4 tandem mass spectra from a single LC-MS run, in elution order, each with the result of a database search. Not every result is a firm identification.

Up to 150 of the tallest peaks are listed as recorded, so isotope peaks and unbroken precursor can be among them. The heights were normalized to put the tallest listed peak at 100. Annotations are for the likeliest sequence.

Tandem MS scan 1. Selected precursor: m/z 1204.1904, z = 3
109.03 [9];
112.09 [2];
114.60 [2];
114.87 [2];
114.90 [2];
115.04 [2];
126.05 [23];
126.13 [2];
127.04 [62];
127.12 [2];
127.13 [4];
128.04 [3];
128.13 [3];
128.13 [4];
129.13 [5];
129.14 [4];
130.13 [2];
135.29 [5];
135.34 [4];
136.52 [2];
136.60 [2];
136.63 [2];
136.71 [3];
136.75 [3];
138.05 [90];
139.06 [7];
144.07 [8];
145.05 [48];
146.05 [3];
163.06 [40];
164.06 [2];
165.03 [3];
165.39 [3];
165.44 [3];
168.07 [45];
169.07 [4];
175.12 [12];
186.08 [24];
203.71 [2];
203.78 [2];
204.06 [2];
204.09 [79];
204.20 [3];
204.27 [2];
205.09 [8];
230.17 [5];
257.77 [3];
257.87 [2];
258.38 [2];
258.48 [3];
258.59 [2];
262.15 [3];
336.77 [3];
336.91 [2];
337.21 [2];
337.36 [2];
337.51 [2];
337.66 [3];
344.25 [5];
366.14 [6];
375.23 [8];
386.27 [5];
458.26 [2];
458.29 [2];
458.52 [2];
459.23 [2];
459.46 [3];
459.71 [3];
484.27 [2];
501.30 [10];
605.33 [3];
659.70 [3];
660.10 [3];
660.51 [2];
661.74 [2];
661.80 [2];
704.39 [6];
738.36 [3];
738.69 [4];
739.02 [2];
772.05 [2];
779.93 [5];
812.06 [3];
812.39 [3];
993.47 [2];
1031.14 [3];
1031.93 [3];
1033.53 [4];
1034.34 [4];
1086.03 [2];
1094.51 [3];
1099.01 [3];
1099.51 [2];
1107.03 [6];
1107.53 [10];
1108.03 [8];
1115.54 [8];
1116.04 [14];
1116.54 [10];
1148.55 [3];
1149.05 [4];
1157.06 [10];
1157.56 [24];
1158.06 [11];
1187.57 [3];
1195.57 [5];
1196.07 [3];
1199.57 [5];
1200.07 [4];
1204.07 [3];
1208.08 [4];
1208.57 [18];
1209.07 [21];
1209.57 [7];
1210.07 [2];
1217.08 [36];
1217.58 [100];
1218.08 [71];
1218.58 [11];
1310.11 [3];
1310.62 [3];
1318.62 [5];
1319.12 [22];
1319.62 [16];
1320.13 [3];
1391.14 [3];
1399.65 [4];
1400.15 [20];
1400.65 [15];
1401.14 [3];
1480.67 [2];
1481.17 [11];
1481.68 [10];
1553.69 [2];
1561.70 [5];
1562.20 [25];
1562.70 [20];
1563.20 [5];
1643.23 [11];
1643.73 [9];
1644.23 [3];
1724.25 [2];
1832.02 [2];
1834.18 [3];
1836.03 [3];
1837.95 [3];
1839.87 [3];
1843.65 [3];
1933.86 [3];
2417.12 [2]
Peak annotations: 175.12 is y1 | 262.15 is y2 | 375.23 is y3 | 605.33 is y5 | 704.39 is y6 | 993.47 is y8 | 1094.51 is y9 | 386.27 is b1 | 501.30 is b2 | 138.05 is oxonium HexNAc fragment | 144.07 is oxonium HexNAc fragment | 168.07 is oxonium HexNAc-2H2O | 186.08 is oxonium HexNAc-H2O | 204.09 is oxonium HexNAc | 366.14 is oxonium HexHexNAc | 1115.54 is Y0++ | 1217.08 is Y1++ | 1318.62 is Y2++ | 1399.65 is Y3++ | 1561.70 is Y5++ | 112.09 is imm R-NH3 | 230.17 is whole tag | 126.13 is reporter ion | 127.12 is reporter ion | 127.13 is reporter ion | 128.13 is reporter ion | 128.13 is reporter ion | 129.13 is reporter ion | 129.14 is reporter ion | 130.13 is reporter ion | 139.06 is oxonium HexNAc fragment isotope | 169.07 is oxonium HexNAc-2H2O isotope | 205.09 is oxonium HexNAc isotope | 1116.04 is Y0++ isotope | 1116.54 is Y0++ 2nd isotope | 1217.58 is Y1++ isotope | 1218.08 is Y1++ 2nd isotope | 1218.58 is Y1++ 3rd isotope | 1319.12 is Y2++ isotope | 1319.62 is Y2++ 2nd isotope | 1320.13 is Y2++ 3rd isotope | 1400.15 is Y3++ isotope | 1400.65 is Y3++ 2nd isotope | 1401.14 is Y3++ 3rd isotope | 1562.20 is Y5++ isotope | 1562.70 is Y5++ 2nd isotope | 1563.20 is Y5++ 3rd isotope
Candidate: [TMT6plex]-RDAMVGN[Glycan:HexNAc2Hex6]YTC[Carbamidomethyl]EVTELSR isolated at M+2 (prob. 90%)
Mods: a TMT 6/10/11-plex tag on the N-terminus, an N-glycan of composition HexNAc2Hex6 on N7 and carbamidomethylation on C10 | Bonds covered: 9 of 16 | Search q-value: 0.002 | Species: Mus musculus

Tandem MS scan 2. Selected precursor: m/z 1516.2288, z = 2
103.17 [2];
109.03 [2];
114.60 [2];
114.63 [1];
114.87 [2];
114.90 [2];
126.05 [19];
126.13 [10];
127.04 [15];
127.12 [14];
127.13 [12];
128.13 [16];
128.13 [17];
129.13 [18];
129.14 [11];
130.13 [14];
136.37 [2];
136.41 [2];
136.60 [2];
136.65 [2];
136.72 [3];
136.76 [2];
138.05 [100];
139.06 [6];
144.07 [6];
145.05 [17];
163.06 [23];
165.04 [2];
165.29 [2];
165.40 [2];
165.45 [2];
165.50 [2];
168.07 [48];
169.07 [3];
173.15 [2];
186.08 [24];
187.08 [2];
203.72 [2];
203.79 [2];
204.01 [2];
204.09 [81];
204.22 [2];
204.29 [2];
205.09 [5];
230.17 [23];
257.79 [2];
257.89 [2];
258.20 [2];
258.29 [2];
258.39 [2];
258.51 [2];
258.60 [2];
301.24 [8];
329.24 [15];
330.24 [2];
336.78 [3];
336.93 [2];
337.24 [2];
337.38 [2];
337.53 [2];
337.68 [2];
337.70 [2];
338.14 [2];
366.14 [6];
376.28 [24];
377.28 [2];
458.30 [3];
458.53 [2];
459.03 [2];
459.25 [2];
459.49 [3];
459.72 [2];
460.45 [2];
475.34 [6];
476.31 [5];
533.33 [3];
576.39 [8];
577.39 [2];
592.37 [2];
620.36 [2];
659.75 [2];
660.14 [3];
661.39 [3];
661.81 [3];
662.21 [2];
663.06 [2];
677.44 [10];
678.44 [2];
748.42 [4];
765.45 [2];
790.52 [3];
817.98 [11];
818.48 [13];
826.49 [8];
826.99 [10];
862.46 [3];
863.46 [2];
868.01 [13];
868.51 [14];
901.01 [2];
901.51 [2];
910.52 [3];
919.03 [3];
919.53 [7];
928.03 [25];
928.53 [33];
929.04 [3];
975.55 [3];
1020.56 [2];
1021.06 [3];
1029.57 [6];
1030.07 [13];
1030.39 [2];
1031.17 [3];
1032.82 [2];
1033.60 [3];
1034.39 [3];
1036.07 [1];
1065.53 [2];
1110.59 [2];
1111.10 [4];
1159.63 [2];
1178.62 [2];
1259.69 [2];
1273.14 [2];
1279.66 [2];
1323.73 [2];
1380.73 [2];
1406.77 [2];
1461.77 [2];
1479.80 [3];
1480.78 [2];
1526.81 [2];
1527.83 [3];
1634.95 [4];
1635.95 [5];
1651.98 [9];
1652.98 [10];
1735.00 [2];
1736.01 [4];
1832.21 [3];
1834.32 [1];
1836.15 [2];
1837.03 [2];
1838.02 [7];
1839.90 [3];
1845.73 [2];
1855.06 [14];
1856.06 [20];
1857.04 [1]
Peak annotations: 376.28 is y1 | 475.34 is y2 | 576.39 is y3 | 677.44 is y4 | 790.52 is y5 | 329.24 is b1 | 476.31 is b2 | 533.33 is b3 | 620.36 is b4 | 748.42 is b5 | 862.46 is b6 | 975.55 is b7 | 458.30 is b2-H2O | 1159.63 is b9-H2O | 1259.69 is b10-NH3 | 301.24 is a1 | 592.37 is a4 | 138.05 is oxonium HexNAc fragment | 144.07 is oxonium HexNAc fragment | 168.07 is oxonium HexNAc-2H2O | 186.08 is oxonium HexNAc-H2O | 204.09 is oxonium HexNAc | 366.14 is oxonium HexHexNAc | 826.49 is Y0++ | 928.03 is Y1++ | 1029.57 is Y2++ | 1651.98 is Y0 | 1855.06 is Y1 | 230.17 is whole tag | 126.13 is reporter ion | 127.12 is reporter ion | 127.13 is reporter ion | 128.13 is reporter ion | 128.13 is reporter ion | 129.13 is reporter ion | 129.14 is reporter ion | 130.13 is reporter ion | 139.06 is oxonium HexNAc fragment isotope | 169.07 is oxonium HexNAc-2H2O isotope | 187.08 is oxonium HexNAc-H2O isotope | 205.09 is oxonium HexNAc isotope | 330.24 is b1 isotope | 377.28 is y1 isotope | 577.39 is y3 isotope | 678.44 is y4 isotope | 826.99 is Y0++ isotope | 863.46 is b6 isotope | 928.53 is Y1++ isotope | 929.04 is Y1++ 2nd isotope | 1030.07 is Y2++ isotope | 1652.98 is Y0 isotope | 1856.06 is Y1 isotope
Candidate: [TMT6plex]-VFGSQN[Glycan:HexNAc2Hex6]LTTVK[TMT6plex] isolated at M+1 (prob. 90%)
Mods: a TMT 6/10/11-plex tag on the N-terminus, an N-glycan of composition HexNAc2Hex6 on N6 and a TMT 6/10/11-plex tag on K11 | Bonds covered: 10 of 10 | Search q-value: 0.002 | Species: Mus musculus

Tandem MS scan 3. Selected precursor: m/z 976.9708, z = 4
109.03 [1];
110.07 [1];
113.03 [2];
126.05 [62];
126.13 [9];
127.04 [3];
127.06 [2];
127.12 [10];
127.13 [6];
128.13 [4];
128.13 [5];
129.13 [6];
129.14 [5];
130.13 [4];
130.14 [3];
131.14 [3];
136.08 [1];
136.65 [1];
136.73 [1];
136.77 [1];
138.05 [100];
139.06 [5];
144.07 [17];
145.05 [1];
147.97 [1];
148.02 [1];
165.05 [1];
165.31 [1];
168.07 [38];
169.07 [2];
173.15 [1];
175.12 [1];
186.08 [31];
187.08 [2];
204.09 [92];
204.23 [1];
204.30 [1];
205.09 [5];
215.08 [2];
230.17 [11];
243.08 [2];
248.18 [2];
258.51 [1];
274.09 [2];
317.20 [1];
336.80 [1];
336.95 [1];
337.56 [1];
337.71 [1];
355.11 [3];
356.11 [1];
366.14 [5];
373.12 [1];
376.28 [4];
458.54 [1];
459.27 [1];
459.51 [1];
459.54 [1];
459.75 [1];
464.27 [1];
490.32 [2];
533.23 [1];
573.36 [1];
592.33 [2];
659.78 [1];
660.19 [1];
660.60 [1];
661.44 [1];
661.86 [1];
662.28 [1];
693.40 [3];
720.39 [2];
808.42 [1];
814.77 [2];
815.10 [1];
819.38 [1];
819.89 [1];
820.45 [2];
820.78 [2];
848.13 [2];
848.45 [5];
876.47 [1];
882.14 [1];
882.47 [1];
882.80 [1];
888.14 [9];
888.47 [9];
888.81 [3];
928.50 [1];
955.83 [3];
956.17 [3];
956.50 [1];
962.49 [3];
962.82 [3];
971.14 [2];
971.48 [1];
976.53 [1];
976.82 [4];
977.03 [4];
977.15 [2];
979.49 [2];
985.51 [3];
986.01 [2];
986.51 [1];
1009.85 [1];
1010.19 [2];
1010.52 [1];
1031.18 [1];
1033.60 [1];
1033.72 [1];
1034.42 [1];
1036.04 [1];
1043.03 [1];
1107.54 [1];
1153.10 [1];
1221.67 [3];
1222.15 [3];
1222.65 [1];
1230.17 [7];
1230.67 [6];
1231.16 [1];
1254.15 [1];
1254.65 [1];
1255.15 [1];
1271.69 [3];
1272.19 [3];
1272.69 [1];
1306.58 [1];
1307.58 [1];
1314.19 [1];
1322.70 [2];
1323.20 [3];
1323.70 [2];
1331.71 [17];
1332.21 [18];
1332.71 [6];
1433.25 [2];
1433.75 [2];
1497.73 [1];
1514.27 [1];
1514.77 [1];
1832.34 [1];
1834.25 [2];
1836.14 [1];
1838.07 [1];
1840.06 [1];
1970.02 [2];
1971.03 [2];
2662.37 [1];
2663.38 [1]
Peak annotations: 376.28 is y1 | 490.32 is y2 | 317.20 is b1 | 592.33 is b3 | 720.39 is b4 | 979.49 is b6 | 1107.54 is b7 | 1970.02 is b12 | 985.51 is b12++ | 138.05 is oxonium HexNAc fragment | 144.07 is oxonium HexNAc fragment | 168.07 is oxonium HexNAc-2H2O | 186.08 is oxonium HexNAc-H2O | 204.09 is oxonium HexNAc | 366.14 is oxonium HexHexNAc | 820.45 is Y0+++ | 888.14 is Y1+++ | 955.83 is Y2+++ | 1230.17 is Y0++ | 1331.71 is Y1++ | 1433.25 is Y2++ | 1514.27 is Y3++ | 136.08 is imm Y | 230.17 is whole tag | 126.13 is reporter ion | 127.12 is reporter ion | 127.13 is reporter ion | 128.13 is reporter ion | 128.13 is reporter ion | 129.13 is reporter ion | 129.14 is reporter ion | 130.13 is reporter ion | 130.14 is reporter ion | 131.14 is reporter ion | 139.06 is oxonium HexNAc fragment isotope | 169.07 is oxonium HexNAc-2H2O isotope | 187.08 is oxonium HexNAc-H2O isotope | 205.09 is oxonium HexNAc isotope | 888.47 is Y1+++ isotope | 888.81 is Y1+++ 2nd isotope | 956.17 is Y2+++ isotope | 956.50 is Y2+++ 2nd isotope | 986.01 is b12++ isotope | 986.51 is b12++ 2nd isotope | 1230.67 is Y0++ isotope | 1231.16 is Y0++ 2nd isotope | 1332.21 is Y1++ isotope | 1332.71 is Y1++ 2nd isotope | 1433.75 is Y2++ isotope | 1514.77 is Y3++ isotope | 1971.03 is b12 isotope
Candidate: [TMT6plex]-SFQQQMQNYLK[TMT6plex]DNK[TMT6plex] carrying about 1445 Da of N-glycan of unsettled composition, taking the precursor as the M+1 isotope peak (prob. 90%)

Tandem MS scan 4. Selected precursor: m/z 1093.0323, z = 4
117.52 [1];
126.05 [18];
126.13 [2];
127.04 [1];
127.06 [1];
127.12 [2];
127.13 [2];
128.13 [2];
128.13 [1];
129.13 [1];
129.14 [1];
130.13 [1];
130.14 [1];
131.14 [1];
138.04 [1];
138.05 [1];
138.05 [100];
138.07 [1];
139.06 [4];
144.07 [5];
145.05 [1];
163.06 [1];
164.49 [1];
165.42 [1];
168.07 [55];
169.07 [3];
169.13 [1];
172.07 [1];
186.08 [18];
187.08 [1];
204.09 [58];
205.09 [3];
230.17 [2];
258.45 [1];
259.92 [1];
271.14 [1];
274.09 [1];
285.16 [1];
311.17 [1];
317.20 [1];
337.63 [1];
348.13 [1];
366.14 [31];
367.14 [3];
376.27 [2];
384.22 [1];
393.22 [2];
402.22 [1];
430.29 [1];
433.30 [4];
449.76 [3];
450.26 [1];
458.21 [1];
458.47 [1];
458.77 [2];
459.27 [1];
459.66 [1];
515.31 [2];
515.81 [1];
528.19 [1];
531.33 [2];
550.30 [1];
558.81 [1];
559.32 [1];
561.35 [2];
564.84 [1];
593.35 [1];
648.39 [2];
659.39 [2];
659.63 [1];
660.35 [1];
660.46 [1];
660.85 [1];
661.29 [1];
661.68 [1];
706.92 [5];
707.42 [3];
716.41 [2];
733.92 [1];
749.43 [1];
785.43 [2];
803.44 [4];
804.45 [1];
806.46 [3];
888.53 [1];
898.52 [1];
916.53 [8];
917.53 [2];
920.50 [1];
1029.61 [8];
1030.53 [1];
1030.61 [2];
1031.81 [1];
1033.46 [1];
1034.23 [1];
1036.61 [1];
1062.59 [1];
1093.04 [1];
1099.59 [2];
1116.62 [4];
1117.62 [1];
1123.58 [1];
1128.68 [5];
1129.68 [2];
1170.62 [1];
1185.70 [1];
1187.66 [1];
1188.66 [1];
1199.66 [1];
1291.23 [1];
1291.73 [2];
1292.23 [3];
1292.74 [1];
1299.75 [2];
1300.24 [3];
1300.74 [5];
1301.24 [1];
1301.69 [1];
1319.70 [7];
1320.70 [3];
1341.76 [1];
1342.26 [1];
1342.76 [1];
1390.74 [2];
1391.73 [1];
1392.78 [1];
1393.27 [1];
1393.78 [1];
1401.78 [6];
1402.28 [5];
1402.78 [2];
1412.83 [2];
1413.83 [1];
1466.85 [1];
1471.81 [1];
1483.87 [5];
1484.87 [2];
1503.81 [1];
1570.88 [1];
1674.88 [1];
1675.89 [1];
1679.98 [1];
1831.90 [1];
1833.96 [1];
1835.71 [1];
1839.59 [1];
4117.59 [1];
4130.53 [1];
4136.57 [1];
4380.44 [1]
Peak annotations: none made
Candidate: no peptide assigned

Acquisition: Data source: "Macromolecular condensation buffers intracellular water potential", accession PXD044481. Species of origin: Mus musculus. Sample conditions: material: primary lung fibroblasts; tmt channels: control, hypoosmotic, hyperosmotic, low temperature, high temperature (duplicates) mixed in one run. Protein digestion was performed with trypsin. The peptide ions were fragmented by HCD; the mass spectrometer was Q Exactive.